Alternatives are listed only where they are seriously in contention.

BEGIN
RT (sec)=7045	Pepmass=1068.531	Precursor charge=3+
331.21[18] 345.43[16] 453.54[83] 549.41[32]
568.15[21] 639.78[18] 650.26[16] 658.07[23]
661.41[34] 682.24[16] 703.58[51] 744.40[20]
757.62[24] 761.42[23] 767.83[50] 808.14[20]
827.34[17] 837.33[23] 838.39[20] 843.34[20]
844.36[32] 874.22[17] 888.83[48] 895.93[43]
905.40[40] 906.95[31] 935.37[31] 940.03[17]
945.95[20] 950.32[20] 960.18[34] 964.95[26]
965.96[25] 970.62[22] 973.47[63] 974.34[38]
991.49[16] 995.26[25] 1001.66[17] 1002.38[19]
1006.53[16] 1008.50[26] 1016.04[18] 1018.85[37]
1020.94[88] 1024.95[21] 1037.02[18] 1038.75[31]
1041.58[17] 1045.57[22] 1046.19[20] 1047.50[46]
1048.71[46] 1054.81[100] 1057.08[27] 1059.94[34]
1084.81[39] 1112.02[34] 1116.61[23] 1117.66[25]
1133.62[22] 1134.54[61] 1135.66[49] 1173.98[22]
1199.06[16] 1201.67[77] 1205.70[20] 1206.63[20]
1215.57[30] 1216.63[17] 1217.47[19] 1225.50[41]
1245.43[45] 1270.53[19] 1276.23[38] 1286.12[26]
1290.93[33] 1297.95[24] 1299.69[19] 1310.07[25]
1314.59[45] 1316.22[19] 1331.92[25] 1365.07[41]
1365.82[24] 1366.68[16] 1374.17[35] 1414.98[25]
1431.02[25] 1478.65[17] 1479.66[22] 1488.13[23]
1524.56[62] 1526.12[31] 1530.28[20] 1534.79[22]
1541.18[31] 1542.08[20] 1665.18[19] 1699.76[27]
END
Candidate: [TMT6plex]-DIQEEELEVLLEEEAAGGDEDREK[TMT6plex] (high, 99%)
PTMs: a TMT 6/10/11-plex tag on the N-terminus and a TMT 6/10/11-plex tag on K24
Calculated monoisotopic mass: 3202.5771 Da
Explained intensity: 25%
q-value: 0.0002
From protein: Unconventional myosin-IXb (MYO9B, Q13459)
Neutral mass: 3202.571 Da
Order not fixed by the main ion series: D1-Q3, L11-E12, G17-D19, E20-D21, R22-K24
Interpreted peaks: 331.21: y3++; 661.41: y3+; 767.83: y12++; 827.34: b5-NH3+; 844.36: b5+; 888.83: y14++; 905.40: y5+; 945.95: y15++; 964.95: b14++; 973.47: b6+; 974.34: b6+ M+1; 995.26: y16++; 1059.94: y17++; 1134.54: y8+; 1135.66: y8+ M+1; 1205.70: b20-H2O++ or y9+; 1215.57: b8+; 1216.63: b8+ M+1; 1245.43: y20++; 1310.07: y21++; 1314.59: b9+; 1534.79: y12+

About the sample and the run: Species sampled: Homo sapiens. Conditions of this sample: fraction: 2. The peptides come from proteins digested with trypsin. Fragment spectra were generated by CID and measured on Orbitrap Fusion Lumos. Fragments were measured at unit resolution, so match them within 0.5 m/z.